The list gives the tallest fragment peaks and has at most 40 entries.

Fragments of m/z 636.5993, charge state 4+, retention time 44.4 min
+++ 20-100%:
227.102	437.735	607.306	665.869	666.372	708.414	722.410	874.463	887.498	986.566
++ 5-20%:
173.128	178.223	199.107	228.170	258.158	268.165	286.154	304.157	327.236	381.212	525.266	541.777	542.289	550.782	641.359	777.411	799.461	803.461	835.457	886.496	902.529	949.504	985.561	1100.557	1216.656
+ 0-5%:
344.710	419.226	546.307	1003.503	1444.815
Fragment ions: 874.46 y8 | 607.31 y5 | 437.74 y8^2 | 227.10 internal PE | 722.41 b13^2 | 666.37 b12^2+i | 665.87 b12^2 | 199.11 internal PE-CO | 902.53 b8 | 777.41 y7 | 803.46 b7 | 835.46 b15^2 | 1100.56 y10 | 228.17 b2 | 550.78 y10^2 | 304.16 y5^2 | 268.17 internal PGI | 541.78 y10-H2O^2 | 381.21 y3 | 327.24 b3 | 1003.50 y9
Call: VKVYEAIVKGENIPEPGIPESFK
Confidence in the match: high
Modified residues: none; Calculated mass: 2542.3683 Da; Share of listed intensity explained: 73%; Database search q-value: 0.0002; Protein match: DNA-directed RNA polymerase subunit beta (rpoB, P60281); Protein's organism: Mycolicibacterium smegmatis; Measured neutral mass: 2542.368 Da

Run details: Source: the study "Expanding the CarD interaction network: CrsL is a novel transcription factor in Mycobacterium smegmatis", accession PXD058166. This one is from Mycolicibacterium smegmatis. Sample details: material: cells; genotype: CarD-FLAG; treatment: anhydrotetracycline induction; dose: 1 ng/mL anhydrotetracycline; time: stationary phase (24 h); medium: Middlebrook 7H9 with 0.2% glycerol and 0.05% Tween 80; extract: anti-FLAG immunoprecipitation eluate. The peptides result from digestion with trypsin. Acquisition details: instrument Orbitrap Fusion Lumos, fragmentation HCD.